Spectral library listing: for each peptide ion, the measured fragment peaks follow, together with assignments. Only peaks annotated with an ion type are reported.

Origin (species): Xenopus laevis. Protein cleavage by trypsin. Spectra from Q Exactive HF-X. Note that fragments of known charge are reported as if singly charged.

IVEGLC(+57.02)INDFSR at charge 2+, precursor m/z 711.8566
102.055 24 E immonium
120.081 36 F immonium
133.043 11 C(cam) immonium
175.119 16 y_1
185.165 88 a_2
213.160 51 b_2
409.219 27 y_3
638.286 38 y_5
751.372 36 y_6
911.405 80 y_7
1081.508 86 y_9
1192.543 12 y_10-H2O
1210.551 100 y_10
Confidence in the match: 99%

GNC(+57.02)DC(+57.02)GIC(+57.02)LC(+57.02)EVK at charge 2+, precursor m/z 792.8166
129.102 23 y_1-H2O
130.086 18 y_1-NH3
133.043 57 C(cam) immonium
147.113 39 y_1
155.045 6 b_2-NH3
172.071 22 b_2
218.060 6 internal C(+57.02)G
246.126 4 internal IC(+57.02)-CO
246.181 17 y_2
274.121 10 internal IC(+57.02)
276.064 18 internal C(+57.02)D
290.080 9 internal C(+57.02)E
315.076 9 b_3-NH3
331.143 7 internal C(+57.02)GI
332.102 15 b_3
357.214 8 y_3-H2O
375.222 7 y_3
389.148 11 internal C(+57.02)EV
430.103 7 b_4-NH3
447.129 10 b_4
493.115 5 internal C(+57.02)DC(+57.02)G
535.253 37 y_4
563.196 7 internal C(+57.02)LC(+57.02)E
648.338 23 y_5
790.357 5 y_6-H2O
808.368 100 y_6
921.452 17 y_7
978.471 59 y_8
1138.504 41 y_9
1253.532 36 y_10
Confidence in the match: 99%

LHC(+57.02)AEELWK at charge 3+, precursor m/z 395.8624
102.055 72 E immonium
110.071 83 H immonium
129.102 67 y_1-H2O
130.086 51 y_1-NH3
133.043 22 C(cam) immonium
147.113 92 y_1
159.092 100 W immonium
251.150 98 b_2
298.096 13 internal HC(+57.02)
316.165 11 y_2-NH3
333.191 69 y_2
411.180 77 b_3
446.276 31 y_3
482.216 33 b_4
557.306 19 y_4-H2O
575.318 20 y_4
611.258 13 b_5
686.349 8 y_5-H2O
Confidence in the match: 99%

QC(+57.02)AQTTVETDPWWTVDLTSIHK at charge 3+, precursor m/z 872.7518
101.071 9 a_1
102.056 4 E immonium
110.072 17 H immonium
129.102 12 y_1-H2O
133.043 5 C(cam) immonium
159.092 77 W immonium
173.129 9 internal TV-CO
200.103 6 internal AQ
201.123 6 internal TV
229.119 8 internal VE
256.145 34 internal PW-CO
266.161 6 y_2-H2O
272.070 20 b_2-NH3
284.140 35 internal PW
284.172 26 y_2
289.097 13 b_2
343.105 13 b_3-NH3
360.133 12 b_3
470.182 5 b_4-H2O
470.219 8 internal PWW
471.164 7 b_4-NH3
484.287 12 y_4
488.190 4 b_4
572.214 8 b_5-NH3
585.334 14 y_5
672.278 13 b_6-H2O
690.287 4 b_6
698.420 14 y_6
771.344 12 b_7-H2O
789.356 5 b_7
813.445 45 y_7
900.390 4 b_8-H2O
912.514 37 y_8
918.400 5 b_8
995.557 4 y_9-H2O
1013.563 100 y_9
1116.464 31 b_10-H2O
1134.469 15 b_10
1181.628 7 y_10-H2O
1199.641 67 y_10
1213.514 12 b_11-H2O
1385.725 11 y_11
1399.595 4 b_12-H2O
1482.771 72 y_12
Confidence in the match: 99%